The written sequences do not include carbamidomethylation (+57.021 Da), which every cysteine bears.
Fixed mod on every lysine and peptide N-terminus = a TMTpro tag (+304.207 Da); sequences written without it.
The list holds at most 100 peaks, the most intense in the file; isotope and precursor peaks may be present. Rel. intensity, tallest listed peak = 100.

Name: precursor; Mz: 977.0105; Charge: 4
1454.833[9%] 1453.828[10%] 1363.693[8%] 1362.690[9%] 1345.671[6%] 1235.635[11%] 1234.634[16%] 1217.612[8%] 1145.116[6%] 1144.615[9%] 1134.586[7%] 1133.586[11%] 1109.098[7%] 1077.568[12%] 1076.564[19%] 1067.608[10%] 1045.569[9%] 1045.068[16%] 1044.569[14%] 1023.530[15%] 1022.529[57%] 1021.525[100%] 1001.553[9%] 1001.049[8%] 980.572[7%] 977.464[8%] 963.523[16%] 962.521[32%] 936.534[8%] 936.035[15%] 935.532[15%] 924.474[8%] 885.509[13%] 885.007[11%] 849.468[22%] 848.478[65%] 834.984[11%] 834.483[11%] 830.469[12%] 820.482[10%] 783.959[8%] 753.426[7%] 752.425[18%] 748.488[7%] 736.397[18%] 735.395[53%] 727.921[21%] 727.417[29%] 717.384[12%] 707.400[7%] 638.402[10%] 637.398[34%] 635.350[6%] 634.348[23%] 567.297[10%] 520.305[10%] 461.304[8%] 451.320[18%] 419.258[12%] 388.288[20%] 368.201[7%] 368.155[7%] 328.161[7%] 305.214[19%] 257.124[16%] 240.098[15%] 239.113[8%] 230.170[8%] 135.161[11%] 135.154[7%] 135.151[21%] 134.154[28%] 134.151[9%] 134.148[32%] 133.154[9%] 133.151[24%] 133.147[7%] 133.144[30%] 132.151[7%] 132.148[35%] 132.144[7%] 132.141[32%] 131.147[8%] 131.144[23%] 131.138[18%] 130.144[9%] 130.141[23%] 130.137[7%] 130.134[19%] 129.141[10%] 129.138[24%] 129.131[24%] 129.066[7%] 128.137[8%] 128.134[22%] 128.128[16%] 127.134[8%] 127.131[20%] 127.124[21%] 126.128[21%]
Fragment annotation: 451.320: y1, 637.398: y2, 752.425: y3, 924.474: y5, 1021.525: y6, 1453.828: y7, 727.417: y7++, 783.959: y8++, 834.483: y9++, 885.007: y10++, 935.532: y11++, 1001.049: y12++, 1044.569: y13++, 419.258: b1, 520.305: b2, 634.348: b3, 735.395: b4, 848.478: b5, 962.521: b6, 1076.564: b7, 1133.586: b8, 1234.634: b9, 1362.690: b10, 368.201: y3-NH3++, 717.384: b4-H2O, 830.469: b5-H2O, 1217.612: b9-NH3, 1345.671: b10-NH3, 707.400: a4, 820.482: a5, 257.124: internal-QQ, 328.161: internal-QQA, 748.488: internal-TTIK, 305.214: whole tag, 126.128: tag reporter, 127.124: tag reporter, 127.131: tag reporter, 127.134: tag reporter, 128.128: tag reporter, 128.134: tag reporter, 128.137: tag reporter, 129.131: tag reporter, 129.138: tag reporter, 129.141: tag reporter, 130.134: tag reporter, 130.137: tag reporter, 130.141: tag reporter, 130.144: tag reporter, 131.138: tag reporter, 131.144: tag reporter, 131.147: tag reporter, 132.141: tag reporter, 132.144: tag reporter, 132.148: tag reporter, 132.151: tag reporter, 133.144: tag reporter, 133.147: tag reporter, 133.151: tag reporter, 133.154: tag reporter, 134.148: tag reporter, 134.151: tag reporter, 134.154: tag reporter, 135.151: tag reporter, 135.154: tag reporter, 135.161: tag reporter, 635.350: b3 13C, 638.402: y2 13C, 727.921: y7++ 13C, 736.397: b4 13C, 753.426: y3 13C, 834.984: y9++ 13C, 885.509: y10++ 13C, 936.035: y11++ 13C, 936.534: y11++ 13C2, 963.523: b6 13C, 1001.553: y12++ 13C, 1022.529: y6 13C, 1023.530: y6 13C2, 1045.068: y13++ 13C, 1045.569: y13++ 13C2, 1077.568: b7 13C, 1134.586: b8 13C, 1235.635: b9 13C, 1363.693: b10 13C, 1454.833: y7 13C
Match: NTNTINNGTQQQAQSMTTTIKPGDDWK
How sure: confident, 99%
Other possibilities: none
Molecular formula: C147[13C]21H273N41[15N]6O56S | Theoretical neutral mass: 3904.0207 Da | Precursor error: -2.0 ppm | Cleavages seen: 22 of 26 | Species: Homo sapiens

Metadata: The biological source of the sample is Homo sapiens. Sample conditions: material: cells. The digest was prepared with trypsin. Fragmentation: HCD.